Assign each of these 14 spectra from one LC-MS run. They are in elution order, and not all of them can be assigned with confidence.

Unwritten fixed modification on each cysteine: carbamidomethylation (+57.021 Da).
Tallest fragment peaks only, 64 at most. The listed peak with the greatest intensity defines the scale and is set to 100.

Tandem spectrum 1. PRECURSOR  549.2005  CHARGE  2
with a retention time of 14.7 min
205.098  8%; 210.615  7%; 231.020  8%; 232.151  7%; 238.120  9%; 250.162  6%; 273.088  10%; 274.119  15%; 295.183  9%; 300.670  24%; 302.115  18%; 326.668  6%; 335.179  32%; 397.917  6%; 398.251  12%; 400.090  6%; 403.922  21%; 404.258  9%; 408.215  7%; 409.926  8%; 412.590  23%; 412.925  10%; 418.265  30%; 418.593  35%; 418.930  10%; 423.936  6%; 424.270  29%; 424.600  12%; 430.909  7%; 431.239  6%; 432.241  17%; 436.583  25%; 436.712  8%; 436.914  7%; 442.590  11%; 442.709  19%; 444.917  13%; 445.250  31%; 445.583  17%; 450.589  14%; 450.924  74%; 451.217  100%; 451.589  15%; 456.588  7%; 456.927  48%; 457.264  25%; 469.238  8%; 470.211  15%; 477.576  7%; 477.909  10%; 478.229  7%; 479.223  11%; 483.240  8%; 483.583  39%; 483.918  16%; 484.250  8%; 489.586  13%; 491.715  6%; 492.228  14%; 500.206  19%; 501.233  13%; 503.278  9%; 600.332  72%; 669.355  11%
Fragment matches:
y2 +NR(+6)	295.183
y3 +H	432.241
y4 +A	503.278
y5 +P	600.332
y5²⁺	300.670
y6-H3PO4	669.355
y6-H3PO4²⁺	335.179
b3-H3PO4	400.090
precursor-H3PO4²⁺	500.206
Assignment: S(ph)YS(ph)PAHNR(+6) [probable, 95%]
PTMs: phosphorylation on S1, phosphorylation on S3 and a heavy SILAC label on R8
Molecular formula: C33[13C]6H60N14O19P2
Precursor mass error: +2.6 ppm

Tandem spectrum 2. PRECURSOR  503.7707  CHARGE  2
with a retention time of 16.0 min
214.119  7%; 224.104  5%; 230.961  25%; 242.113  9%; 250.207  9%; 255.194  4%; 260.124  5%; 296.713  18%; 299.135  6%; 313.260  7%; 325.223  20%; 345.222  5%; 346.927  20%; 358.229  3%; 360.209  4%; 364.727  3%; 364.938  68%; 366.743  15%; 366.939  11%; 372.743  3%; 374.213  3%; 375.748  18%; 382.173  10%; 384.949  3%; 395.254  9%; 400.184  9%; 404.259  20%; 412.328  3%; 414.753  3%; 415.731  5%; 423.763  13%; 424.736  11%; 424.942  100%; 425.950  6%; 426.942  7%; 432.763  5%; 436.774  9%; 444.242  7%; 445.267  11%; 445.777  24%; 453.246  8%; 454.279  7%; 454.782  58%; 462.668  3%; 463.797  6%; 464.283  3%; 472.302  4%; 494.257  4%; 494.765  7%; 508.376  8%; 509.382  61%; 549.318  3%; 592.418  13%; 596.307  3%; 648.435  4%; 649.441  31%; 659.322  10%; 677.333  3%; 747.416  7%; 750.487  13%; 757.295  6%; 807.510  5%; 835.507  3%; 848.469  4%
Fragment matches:
y2 +K(+4)R(+6)	313.260
y3 +V	412.328
y4 +P	509.382
y4²⁺	255.194
y6 +GT(ph)	747.416
y6²⁺	374.213
y7 +T	848.469
y7²⁺	424.736
y8²⁺ +G	453.246
b3 +TGT	260.124
y5-H3PO4	592.418
y5-H3PO4²⁺	296.713
y6-H3PO4	649.441
y6-H3PO4²⁺	325.223
y7-H3PO4	750.487
y7-H3PO4²⁺	375.748
y7-H2O²⁺	415.731
y8-H3PO4	807.510
y8-H3PO4²⁺	404.259
y8-H2O²⁺	444.242
b3-H2O	242.113
b4-H2O	299.135
b5-H3PO4	400.184
b7-H3PO4	596.307
precursor-H3PO4²⁺	454.782
precursor-H2O²⁺	494.765
Assignment: TGTGT(ph)PVK(+4)R(+6) [confident, 99%]
PTMs: phosphorylation on T5, a SILAC label on K8 and a heavy SILAC label on R9
Molecular formula: C32[13C]6H66[2H]4N13O16P
Precursor mass error: +1.5 ppm

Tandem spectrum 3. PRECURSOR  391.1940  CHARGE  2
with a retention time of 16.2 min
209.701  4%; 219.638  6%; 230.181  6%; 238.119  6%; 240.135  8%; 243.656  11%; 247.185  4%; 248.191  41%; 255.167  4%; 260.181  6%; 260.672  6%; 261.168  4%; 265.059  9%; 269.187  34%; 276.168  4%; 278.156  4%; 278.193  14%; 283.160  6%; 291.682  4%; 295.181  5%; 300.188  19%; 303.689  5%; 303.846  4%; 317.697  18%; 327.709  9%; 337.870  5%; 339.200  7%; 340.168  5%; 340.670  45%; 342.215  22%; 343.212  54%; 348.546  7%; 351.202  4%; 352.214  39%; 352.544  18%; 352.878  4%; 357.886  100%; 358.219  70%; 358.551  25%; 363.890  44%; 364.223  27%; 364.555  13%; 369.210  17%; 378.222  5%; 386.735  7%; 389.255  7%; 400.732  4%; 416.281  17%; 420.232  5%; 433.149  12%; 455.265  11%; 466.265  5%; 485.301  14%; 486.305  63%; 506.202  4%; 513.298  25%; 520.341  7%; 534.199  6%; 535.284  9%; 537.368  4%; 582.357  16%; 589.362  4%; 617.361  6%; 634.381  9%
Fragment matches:
y2 +PK(+4)	248.191
y4 +PA	416.281
y6²⁺ +PS(ph)	340.670
b5	534.199
y2-H2O	230.181
y5-H3PO4	485.301
y6-H3PO4	582.357
y6-H3PO4²⁺	291.682
a5	506.202
Assignment: TPS(ph)PAPK(+4) [likely, 65%]

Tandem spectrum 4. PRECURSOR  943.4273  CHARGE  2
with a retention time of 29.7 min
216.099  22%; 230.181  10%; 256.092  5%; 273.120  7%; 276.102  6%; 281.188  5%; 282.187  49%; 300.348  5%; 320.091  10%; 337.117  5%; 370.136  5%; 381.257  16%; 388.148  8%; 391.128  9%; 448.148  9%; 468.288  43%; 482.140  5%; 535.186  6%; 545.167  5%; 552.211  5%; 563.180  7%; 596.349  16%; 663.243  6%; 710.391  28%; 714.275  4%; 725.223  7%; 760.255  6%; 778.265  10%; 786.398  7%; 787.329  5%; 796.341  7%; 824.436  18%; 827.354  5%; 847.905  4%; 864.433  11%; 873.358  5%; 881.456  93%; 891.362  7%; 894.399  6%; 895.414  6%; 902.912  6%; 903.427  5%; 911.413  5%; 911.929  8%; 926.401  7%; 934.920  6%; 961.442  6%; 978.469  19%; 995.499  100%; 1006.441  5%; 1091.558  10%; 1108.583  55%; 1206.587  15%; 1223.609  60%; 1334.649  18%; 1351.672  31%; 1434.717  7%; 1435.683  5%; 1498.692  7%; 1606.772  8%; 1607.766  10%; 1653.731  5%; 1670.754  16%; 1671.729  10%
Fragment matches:
y2 +TR(+6)	282.187
y3 +V	381.257
y4 +S	468.288
y5 +Q	596.349
y6 +N	710.391
y7 +N	824.436
y8 +G	881.456
y9 +N	995.499
y10 +L	1108.583
y11 +D	1223.609
y12 +Q	1351.672
y15 +GDM(ox)	1670.754
b2 +SQ	216.099
b3 +G	273.120
b4 +D	388.148
b5 +M(ox)	535.186
b6 +Q	663.243
b7 +D	778.265
b8 +L	891.362
y8-NH3	864.433
y9-NH3	978.469
y10-NH3	1091.558
y11-NH3	1206.587
y12-NH3	1334.649
y13-CH4SO	1434.717
y15-NH3	1653.731
b3-NH3	256.092
b4-H2O	370.136
b7-CH4SO	714.275
b7-H2O	760.255
b8-CH4SO	827.354
precursor-NH3²⁺	934.920
int(M(ox)Q)	276.102
int(GDM(ox))	320.091
int(DM(ox)Q)	391.128
int(QGDM(ox))	448.148
Assignment: SQGDM(ox)QDLNGNNQSVTR(+6) [confident, 99%]
PTMs: oxidation on M5 and a heavy SILAC label on R17
Molecular formula: C65[13C]6H118N26O32S
Precursor mass error: +3.9 ppm

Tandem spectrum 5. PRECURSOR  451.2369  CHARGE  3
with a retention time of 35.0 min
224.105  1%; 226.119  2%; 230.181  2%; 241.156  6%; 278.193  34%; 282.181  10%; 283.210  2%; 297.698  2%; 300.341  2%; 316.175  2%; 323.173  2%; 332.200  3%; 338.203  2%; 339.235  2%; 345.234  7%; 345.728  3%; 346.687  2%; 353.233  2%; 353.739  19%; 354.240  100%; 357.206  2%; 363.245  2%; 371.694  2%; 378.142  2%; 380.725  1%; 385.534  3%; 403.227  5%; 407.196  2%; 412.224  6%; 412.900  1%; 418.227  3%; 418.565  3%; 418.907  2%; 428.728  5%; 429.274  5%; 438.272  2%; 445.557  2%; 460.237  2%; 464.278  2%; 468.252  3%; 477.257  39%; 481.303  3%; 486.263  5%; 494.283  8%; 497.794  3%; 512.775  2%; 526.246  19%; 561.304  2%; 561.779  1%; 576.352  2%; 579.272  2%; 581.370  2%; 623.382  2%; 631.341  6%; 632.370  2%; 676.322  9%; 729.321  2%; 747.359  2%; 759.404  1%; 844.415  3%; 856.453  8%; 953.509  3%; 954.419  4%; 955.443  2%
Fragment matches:
y2 +PR(+6)	278.193
y5 +HFS(ph)	729.321
y8²⁺ +PPQ	526.246
y10³⁺ +PA	407.196
b2 +K(+4)P	230.181
b6	623.382
b7²⁺ +H	380.725
y4-H3PO4	494.283
y5-H3PO4	631.341
y5-H3PO4²⁺	316.175
y6-H3PO4	759.404
y7-H3PO4	856.453
y7-H3PO4²⁺	428.728
y8-H3PO4	953.509
y8-H3PO4²⁺	477.257
y9-H3PO4²⁺	512.775
y10-H3PO4²⁺	561.304
b3-H2O	283.210
precursor-NH3³⁺	445.557
int(PPQ)	323.173
Assignment: K(+4)PAPPQHFS(ph)PR(+6) [confident, 99%]
PTMs: a SILAC label on K1, phosphorylation on S9 and a heavy SILAC label on R11
Molecular formula: C52[13C]6H85[2H]4N18O17P
Precursor mass error: +3.4 ppm

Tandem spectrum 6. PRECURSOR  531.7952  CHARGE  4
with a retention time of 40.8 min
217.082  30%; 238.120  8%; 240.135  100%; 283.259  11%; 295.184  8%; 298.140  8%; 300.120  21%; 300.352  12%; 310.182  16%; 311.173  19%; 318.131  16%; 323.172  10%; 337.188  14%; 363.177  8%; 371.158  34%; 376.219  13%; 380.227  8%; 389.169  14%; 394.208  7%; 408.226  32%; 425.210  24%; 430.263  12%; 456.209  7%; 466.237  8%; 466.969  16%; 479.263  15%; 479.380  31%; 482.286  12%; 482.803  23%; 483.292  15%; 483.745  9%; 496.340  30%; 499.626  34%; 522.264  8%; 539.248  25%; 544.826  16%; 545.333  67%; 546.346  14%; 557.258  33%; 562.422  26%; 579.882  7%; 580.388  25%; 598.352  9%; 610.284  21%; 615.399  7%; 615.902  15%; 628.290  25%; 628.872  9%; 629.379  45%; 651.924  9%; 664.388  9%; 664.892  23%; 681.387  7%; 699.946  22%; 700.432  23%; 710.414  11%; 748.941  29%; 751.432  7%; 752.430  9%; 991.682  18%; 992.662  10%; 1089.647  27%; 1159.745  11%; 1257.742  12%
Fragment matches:
y2 +K(+4)K(+4)	283.259
y4 +PV	479.380
y9	1089.647
y9²⁺	545.333
y11 +PA	1257.742
y11²⁺	629.379
y12²⁺ +A	664.892
y14²⁺ +PA	748.941
y14³⁺	499.626
b2 +SE	217.082
b3 +T	318.131
b4 +A	389.169
b6 +PA	557.258
b7 +A	628.290
y5-H3PO4	562.422
y9-H3PO4	991.682
y9-H3PO4²⁺	496.340
y11-H3PO4²⁺	580.388
y12-H3PO4²⁺	615.902
y14-H3PO4²⁺	699.946
b3-H2O	300.120
b4-H2O	371.158
b6-H2O	539.248
b7-H2O	610.284
int(APA)	240.135
int(PAE)	298.140
int(APAA)	311.173
int(PAAP)	337.188
int(PAAPA)	408.226
int(PAEK(+4))	430.263
int(PAAPAA)	479.263
int(PAPAEK(+4))	598.352
Assignment: SETAPAAPAAPAPAEK(+4)T(ph)PVK(+4)K(+4) [confident, 99%]
PTMs: a SILAC label on K16, phosphorylation on T17, a SILAC label on K20 and a SILAC label on K21
Molecular formula: C90H139[2H]12N24O32P
Precursor mass error: +4.7 ppm

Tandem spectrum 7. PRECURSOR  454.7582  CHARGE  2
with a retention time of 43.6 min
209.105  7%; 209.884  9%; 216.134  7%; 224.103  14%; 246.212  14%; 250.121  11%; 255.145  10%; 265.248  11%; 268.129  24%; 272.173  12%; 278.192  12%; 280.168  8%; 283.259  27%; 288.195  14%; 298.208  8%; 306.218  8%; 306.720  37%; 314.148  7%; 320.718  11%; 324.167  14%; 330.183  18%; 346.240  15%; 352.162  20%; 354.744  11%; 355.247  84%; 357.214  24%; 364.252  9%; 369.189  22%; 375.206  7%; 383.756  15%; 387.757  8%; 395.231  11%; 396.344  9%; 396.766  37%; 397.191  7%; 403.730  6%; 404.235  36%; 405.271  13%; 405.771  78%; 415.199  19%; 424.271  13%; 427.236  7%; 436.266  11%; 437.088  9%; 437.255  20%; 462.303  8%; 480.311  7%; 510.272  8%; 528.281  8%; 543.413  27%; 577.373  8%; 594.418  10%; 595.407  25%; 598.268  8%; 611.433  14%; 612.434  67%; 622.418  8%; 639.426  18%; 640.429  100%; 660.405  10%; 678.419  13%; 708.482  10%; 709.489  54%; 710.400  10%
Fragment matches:
y2 +K(+4)K(+4)	283.259
y3 +L	396.344
y4 +F	543.413
y5 +S(ph)	710.400
y6²⁺ +P	404.235
y2-H2O	265.248
y5-H3PO4	612.434
y5-H3PO4²⁺	306.720
y6-H3PO4	709.489
y6-H3PO4²⁺	355.247
y6-H2O²⁺	395.231
b3-H3PO4	268.129
b4-H3PO4	415.199
b5-H3PO4	528.281
b6-H3PO4	660.405
precursor-H3PO4²⁺	405.771
int(LK(+4))	246.212
Assignment: TPS(ph)FLK(+4)K(+4) [confident, 99%]
PTMs: phosphorylation on S3, a SILAC label on K6 and a SILAC label on K7
Molecular formula: C39H58[2H]8N9O13P
Precursor mass error: -0.2 ppm

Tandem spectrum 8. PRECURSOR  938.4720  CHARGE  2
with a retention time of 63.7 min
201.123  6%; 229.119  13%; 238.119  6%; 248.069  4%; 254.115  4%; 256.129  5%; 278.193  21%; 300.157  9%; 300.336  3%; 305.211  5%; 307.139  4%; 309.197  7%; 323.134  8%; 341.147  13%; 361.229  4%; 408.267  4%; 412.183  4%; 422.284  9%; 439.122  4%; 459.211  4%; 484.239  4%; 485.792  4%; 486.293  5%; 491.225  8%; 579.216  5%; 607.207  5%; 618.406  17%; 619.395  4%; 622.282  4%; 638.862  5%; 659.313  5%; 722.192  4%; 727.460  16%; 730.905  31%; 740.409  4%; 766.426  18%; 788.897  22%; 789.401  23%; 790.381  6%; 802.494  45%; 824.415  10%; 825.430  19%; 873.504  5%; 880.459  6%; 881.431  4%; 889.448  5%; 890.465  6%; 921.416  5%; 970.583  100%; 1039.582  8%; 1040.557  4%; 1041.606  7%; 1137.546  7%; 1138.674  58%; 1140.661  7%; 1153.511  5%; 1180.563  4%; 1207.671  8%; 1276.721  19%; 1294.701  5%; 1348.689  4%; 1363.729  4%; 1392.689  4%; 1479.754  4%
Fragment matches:
y2 +QR(+6)	309.197
y3 +L	422.284
y5 +PV	618.406
y7 +PS	802.494
y9 +PA	970.583
y9²⁺	485.792
y10 +A	1041.606
y11 +P	1138.674
y13 +SS(ph)	1392.689
y14 +S	1479.754
y15²⁺ +P	788.897
y16²⁺ +A	824.415
b2 +VE	229.119
b3 +A	300.157
b5 +PS	484.239
b12-H2O	1153.511
a2	201.123
int(APS-H2O)	238.119
int(APS)	256.129
int(PSSS(ph))	439.122
y9²⁺ M+1	486.293
y15²⁺ M+1	789.401
Assignment: VEAPSSS(ph)PAPAPSPVLQR(+6) [likely, 70%]; alternatively VEAPSS(ph)SPAPAPSPVLQR(+6) [unlikely, 25%]
These differ only in where the modification sits.

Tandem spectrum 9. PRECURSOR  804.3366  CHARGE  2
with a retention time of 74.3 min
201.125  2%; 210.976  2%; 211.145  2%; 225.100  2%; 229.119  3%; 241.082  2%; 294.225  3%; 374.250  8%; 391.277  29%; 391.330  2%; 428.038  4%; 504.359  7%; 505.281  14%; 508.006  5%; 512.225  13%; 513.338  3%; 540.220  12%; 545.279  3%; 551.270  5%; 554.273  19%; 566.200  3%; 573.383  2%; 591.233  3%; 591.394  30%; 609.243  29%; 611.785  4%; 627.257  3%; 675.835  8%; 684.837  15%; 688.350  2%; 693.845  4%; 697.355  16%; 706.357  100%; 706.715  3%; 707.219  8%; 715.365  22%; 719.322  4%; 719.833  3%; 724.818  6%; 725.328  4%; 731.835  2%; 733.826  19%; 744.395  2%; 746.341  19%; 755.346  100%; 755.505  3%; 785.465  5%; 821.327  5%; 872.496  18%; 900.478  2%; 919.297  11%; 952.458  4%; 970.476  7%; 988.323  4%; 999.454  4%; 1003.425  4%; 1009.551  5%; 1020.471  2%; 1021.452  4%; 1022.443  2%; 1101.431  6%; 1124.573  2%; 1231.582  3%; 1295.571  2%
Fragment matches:
y2 +LR(+6)	294.225
y3 +P	391.277
y4 +L	504.359
y5 +S	591.394
y8 +S(ph)PD	970.476
y9²⁺ +H	554.273
y10²⁺ +D	611.785
y3-NH3	374.250
y5-H2O	573.383
y7-H2O	785.465
y8-H3PO4	872.496
y8-H2O	952.458
y9-H3PO4	1009.551
y9-H3PO4²⁺	505.281
y10-H3PO4	1124.573
y12-H3PO4²⁺	719.833
b5-H3PO4	540.220
b6-H3PO4	707.219
b8-H3PO4	919.297
precursor-H3PO4²⁺	755.346
int(SL)	201.125
int(LP)	211.145
Assignment: AS(ph)FDHS(ph)PDSLPLR(+6) [confident, 98%]
PTMs: phosphorylation on S2, phosphorylation on S6 and a heavy SILAC label on R13
Molecular formula: C57[13C]6H98N18O27P2
Precursor mass error: +3.8 ppm

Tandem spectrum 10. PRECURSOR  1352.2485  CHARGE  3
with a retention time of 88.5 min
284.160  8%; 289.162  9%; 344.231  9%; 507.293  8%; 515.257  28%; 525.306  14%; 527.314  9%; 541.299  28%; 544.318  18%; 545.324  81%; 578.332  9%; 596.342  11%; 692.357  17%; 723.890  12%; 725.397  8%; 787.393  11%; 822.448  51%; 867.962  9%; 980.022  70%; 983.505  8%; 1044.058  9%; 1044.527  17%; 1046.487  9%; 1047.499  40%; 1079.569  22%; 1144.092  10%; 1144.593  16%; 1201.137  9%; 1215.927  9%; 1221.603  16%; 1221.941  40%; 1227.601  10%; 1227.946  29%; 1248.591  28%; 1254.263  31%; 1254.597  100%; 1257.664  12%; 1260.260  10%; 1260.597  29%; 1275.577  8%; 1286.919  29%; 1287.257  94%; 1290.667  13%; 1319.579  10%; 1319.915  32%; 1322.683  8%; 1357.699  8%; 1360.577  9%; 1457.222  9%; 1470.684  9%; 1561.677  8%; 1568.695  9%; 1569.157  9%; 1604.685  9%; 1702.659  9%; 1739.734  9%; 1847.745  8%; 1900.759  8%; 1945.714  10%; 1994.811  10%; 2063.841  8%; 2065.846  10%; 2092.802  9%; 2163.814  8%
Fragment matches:
y2 +NR	289.162
y4 +PE	515.257
y6 +PI	725.397
y7 +P	822.448
y11	1290.667
y12²⁺ +R	723.890
y17²⁺	980.022
y18²⁺ +Q	1044.058
y19²⁺ +A	1079.569
y20²⁺ +E	1144.092
y22²⁺ +NL	1257.664
y24²⁺ +AE	1357.699
b3 +SKK	344.231
y31-NH3²⁺	1847.745
precursor-H3PO4³⁺	1319.579
y20²⁺ M+1	1144.593
precursor-H3PO4³⁺ M+1	1319.915
Assignment: SKKS(ph)AS(ph)S(ph)ES(ph)EAENLEAQPQSTVRPEEIPPIPENR [possible, 45%]; alternatively S(ph)KKS(ph)AS(ph)S(ph)ESEAENLEAQPQSTVRPEEIPPIPENR [unlikely, 10%]; alternatively S(ph)KKS(ph)ASS(ph)ES(ph)EAENLEAQPQSTVRPEEIPPIPENR [unlikely, 10%]; alternatively S(ph)KKS(ph)AS(ph)SES(ph)EAENLEAQPQSTVRPEEIPPIPENR [unlikely, 10%]
These differ only in where the modification sits.

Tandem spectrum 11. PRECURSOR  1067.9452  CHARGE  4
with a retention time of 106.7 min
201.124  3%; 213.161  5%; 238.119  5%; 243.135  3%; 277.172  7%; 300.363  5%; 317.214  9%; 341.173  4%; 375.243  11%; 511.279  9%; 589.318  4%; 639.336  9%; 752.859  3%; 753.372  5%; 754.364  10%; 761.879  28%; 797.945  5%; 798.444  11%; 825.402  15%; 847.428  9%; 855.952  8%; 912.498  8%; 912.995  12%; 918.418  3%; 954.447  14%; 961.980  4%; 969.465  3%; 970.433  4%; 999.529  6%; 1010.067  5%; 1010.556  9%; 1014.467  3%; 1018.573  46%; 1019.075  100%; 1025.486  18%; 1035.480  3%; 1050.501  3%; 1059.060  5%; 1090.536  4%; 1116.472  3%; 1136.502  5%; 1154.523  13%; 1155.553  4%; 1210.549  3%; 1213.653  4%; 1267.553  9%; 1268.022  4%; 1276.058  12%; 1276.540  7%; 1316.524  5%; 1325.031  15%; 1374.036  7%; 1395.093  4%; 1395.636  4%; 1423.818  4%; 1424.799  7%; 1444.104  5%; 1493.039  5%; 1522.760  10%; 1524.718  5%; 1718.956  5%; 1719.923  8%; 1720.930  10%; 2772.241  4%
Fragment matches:
y2 +CR(+6)	341.173
y4 +GL	511.279
y5 +Q	639.336
y6 +D	754.364
y7 +A	825.402
y8 +E	954.447
y9 +A	1025.486
y10 +E	1154.523
b10²⁺	589.318
b13 +DTE	1522.760
b13²⁺	761.879
b22²⁺	1316.524
b23²⁺ +D	1374.036
y10-H2O	1136.502
y14-H2O²⁺	752.859
b13-NH3²⁺	753.372
b23-H3PO4²⁺	1325.031
Assignment: R(+6)EAPER(+6)PSLEDTEPS(ph)DS(ph)GDEMMDPASLEAEADQGLCR(+6) [unlikely, 30%]; alternatively R(+6)EAPER(+6)PSLEDTEPSDS(ph)GDEMMDPAS(ph)LEAEADQGLCR(+6) [unlikely, 25%]; alternatively R(+6)EAPER(+6)PSLEDTEPS(ph)DSGDEMMDPAS(ph)LEAEADQGLCR(+6) [unlikely, 25%]
These differ only in where the modification sits.

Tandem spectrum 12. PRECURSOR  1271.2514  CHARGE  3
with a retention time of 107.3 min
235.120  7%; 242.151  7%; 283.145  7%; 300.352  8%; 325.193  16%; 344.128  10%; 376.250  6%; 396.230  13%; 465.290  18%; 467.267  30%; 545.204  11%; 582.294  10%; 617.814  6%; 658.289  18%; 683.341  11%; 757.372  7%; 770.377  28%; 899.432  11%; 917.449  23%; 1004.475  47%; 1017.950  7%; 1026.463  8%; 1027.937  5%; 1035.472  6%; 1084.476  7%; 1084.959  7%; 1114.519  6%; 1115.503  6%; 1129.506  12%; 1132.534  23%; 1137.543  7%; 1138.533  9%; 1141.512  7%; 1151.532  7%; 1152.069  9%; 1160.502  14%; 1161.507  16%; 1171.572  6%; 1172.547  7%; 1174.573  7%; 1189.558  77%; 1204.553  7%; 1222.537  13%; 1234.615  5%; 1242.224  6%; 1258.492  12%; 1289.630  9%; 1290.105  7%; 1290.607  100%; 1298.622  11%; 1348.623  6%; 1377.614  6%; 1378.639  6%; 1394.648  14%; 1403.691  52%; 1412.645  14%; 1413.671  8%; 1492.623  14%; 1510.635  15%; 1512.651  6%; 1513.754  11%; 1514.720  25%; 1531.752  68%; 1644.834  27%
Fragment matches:
y3 +GSR(+6)	325.193
y4 +A	396.230
y5 +A	467.267
y6 +D	582.294
y7 +T	683.341
y8 +S	770.377
y9 +F	917.449
y10 +S	1004.475
y11 +Q	1132.534
y12 +G	1189.558
y13 +T	1290.607
y14 +L	1403.691
y15 +Q	1531.752
y16 +I	1644.834
y9-H2O	899.432
y11-H2O	1114.519
y11-NH3	1115.503
y12-NH3	1172.547
y15-H2O	1513.754
y15-NH3	1514.720
y15-H2O²⁺	757.372
b14-H2O	1412.645
b20-H3PO4²⁺	1035.472
int(IQ)	242.151
int(PMD)	344.128
Assignment: STSTPNVHM(ox)VSTTAPMDS(ph)NLIQLTGQSFSTDAAGSR(+6) [unlikely, 35%]; alternatively STST(ph)PNVHMVSTTAPM(ox)DSNLIQLTGQSFSTDAAGSR(+6) [unlikely, 25%]; alternatively STSTPNVHMVS(ph)TTAPM(ox)DSNLIQLTGQSFSTDAAGSR(+6) [unlikely, 10%]; alternatively STS(ph)TPNVHMVSTTAPM(ox)DSNLIQLTGQSFSTDAAGSR(+6) [unlikely, 10%]
These differ only in where the modification sits.

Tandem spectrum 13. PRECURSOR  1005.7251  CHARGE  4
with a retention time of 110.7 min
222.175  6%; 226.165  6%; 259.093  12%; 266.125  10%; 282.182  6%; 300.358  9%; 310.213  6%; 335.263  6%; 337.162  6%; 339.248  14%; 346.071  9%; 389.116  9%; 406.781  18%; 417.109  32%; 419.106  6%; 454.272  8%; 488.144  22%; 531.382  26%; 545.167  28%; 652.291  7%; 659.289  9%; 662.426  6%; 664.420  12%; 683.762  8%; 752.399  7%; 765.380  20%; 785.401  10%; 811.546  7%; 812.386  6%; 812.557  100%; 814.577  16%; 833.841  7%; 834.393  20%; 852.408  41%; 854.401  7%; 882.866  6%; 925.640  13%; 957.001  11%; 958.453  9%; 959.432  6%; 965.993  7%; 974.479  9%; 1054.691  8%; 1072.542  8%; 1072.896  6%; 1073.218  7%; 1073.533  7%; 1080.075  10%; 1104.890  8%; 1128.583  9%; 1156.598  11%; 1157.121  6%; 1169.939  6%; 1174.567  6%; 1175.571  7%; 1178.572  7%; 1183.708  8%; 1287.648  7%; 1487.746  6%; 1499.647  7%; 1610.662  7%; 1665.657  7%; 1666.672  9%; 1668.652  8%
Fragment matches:
y2 +AK(+4)	222.175
y3 +L	335.263
y5 +PV	531.382
y8 +PAL	812.557
y8²⁺	406.781
y9 +L	925.640
y10 +E	1054.691
y11 +E	1183.708
b2 +HQ	266.125
b3 +A	337.162
b6 +PSM	652.291
b7 +L	765.380
b8 +S	852.408
b12	1174.567
b13 +L	1287.648
b8-H2O	834.393
int(EE)	259.093
int(PAL)	282.182
int(LPV)	310.213
b12 M+1	1175.571
Assignment: HQAPSMLSPGPALSS(ph)DSDK(+4)EGEDEGTEEELPALPVLAK(+4) [unlikely, 30%]; alternatively HQAPSMLSPGPALSSDS(ph)DK(+4)EGEDEGTEEELPALPVLAK(+4) [unlikely, 25%]; alternatively HQAPSMLSPGPALS(ph)SDSDK(+4)EGEDEGTEEELPALPVLAK(+4) [unlikely, 20%]; alternatively HQAPSMLSPGPALSSDSDK(+4)EGEDEGT(ph)EEELPALPVLAK(+4) [unlikely, 10%]
These differ only in where the modification sits.

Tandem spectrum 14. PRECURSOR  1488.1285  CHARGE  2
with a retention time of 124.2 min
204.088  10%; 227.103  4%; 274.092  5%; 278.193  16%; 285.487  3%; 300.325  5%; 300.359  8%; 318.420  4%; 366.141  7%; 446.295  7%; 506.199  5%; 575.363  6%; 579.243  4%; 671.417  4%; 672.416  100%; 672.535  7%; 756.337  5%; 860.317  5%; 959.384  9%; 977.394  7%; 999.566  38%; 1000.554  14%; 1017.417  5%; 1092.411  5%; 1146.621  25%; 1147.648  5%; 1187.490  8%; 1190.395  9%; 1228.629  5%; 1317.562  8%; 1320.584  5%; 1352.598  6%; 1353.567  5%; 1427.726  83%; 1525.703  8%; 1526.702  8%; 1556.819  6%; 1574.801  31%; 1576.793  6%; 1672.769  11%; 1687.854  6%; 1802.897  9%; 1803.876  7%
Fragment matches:
y2 +PR(+6)	278.193
y5 +PSL	575.363
y6 +P	672.416
y9 +PTE	999.566
y10 +F	1146.621
y13 +PS(ph)D	1525.703
y14 +F	1672.769
b5	579.243
b10	1190.395
y13-H3PO4	1427.726
y14-H3PO4	1574.801
y16-H3PO4	1802.897
b9-H3PO4	977.394
b10-H3PO4	1092.411
int(EP)	227.103
y13 M+1	1526.702
Assignment: TSFDQDS(ph)DVDIFPS(ph)DFPTEPPSLPR(+6) [possible, 50%]; alternatively TS(ph)FDQDSDVDIFPS(ph)DFPTEPPSLPR(+6) [unlikely, 20%]; alternatively T(ph)SFDQDSDVDIFPS(ph)DFPTEPPSLPR(+6) [unlikely, 15%]
These differ only in where the modification sits.

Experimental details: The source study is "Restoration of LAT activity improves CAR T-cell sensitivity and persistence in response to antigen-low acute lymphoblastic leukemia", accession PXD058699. The biological material was derived from Homo sapiens. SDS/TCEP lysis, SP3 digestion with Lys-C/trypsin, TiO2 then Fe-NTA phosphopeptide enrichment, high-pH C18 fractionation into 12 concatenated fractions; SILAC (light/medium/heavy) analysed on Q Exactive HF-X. Cleaved with trypsin. MS2 spectra: HCD, acquired on Q Exactive HF-X.